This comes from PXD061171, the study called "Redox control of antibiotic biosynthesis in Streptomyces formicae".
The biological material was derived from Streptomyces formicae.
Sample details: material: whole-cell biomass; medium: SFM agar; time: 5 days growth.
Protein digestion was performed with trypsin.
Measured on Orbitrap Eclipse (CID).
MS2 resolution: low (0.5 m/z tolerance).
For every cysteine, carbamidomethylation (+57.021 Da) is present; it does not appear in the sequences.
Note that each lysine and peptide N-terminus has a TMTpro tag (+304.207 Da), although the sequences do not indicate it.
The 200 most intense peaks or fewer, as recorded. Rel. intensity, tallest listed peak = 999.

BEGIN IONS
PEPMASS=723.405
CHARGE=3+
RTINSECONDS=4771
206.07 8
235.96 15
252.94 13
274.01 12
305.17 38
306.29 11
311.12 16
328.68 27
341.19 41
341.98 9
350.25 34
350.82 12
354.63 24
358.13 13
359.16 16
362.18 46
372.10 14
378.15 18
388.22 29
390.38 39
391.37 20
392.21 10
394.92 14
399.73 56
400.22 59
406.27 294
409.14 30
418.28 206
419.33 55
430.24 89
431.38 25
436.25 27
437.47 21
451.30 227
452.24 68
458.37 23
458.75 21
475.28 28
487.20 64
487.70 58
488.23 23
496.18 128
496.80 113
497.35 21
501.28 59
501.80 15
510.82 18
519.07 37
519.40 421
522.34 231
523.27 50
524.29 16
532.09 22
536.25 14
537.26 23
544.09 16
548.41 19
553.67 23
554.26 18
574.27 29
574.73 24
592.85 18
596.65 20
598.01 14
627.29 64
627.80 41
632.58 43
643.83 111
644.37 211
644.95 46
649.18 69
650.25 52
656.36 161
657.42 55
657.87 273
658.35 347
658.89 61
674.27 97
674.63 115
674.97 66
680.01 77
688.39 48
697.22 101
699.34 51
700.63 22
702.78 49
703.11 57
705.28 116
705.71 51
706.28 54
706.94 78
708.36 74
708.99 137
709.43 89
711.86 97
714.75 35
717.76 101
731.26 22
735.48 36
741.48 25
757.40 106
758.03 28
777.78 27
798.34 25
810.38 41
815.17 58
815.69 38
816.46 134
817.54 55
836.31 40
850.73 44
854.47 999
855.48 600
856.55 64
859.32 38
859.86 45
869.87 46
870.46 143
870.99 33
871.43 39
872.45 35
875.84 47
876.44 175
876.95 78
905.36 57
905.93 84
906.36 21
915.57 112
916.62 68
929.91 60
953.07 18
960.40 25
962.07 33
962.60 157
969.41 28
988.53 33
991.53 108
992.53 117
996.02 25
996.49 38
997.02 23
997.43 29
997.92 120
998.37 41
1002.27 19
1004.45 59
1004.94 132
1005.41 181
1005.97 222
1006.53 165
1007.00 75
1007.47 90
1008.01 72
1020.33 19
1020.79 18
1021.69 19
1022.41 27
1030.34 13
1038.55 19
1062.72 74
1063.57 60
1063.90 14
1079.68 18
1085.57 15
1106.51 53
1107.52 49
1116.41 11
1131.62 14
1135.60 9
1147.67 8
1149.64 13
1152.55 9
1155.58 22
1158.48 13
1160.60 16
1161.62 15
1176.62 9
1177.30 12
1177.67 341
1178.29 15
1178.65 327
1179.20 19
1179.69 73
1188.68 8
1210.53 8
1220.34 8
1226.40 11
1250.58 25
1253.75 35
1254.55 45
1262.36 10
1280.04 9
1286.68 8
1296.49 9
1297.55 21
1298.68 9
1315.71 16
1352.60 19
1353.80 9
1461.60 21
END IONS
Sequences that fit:
1. LPTTVVFDHPTPEALAR (0.99)
PTMs: only the fixed ones
Molecular formula: C93[13C]7H159N23[15N]2O28
Calculated mass: 2167.1962 Da
Intensity explained: 34%
Cleavages seen: 12 of 16
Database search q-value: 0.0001
Interpreted peaks:
mz,ion
341.19,y3-H2O
418.28,b1
419.33,b1 M+1
430.24,y4
431.38,y4 M+1
496.18,y9++
627.29,y11++
656.36,y6
657.42,y6 M+1
658.35,b9++
757.40,y7
816.46,b5
817.54,b5 M+1
854.47,y8
855.48,y8 M+1
870.46,b13++
876.44,y16++
905.93,b14++
915.57,b6
916.62,b6 M+1
962.07,b15++
991.53,y9
997.92,b16++
1062.72,b7
1063.57,b7 M+1
1106.51,y10
1177.67,b8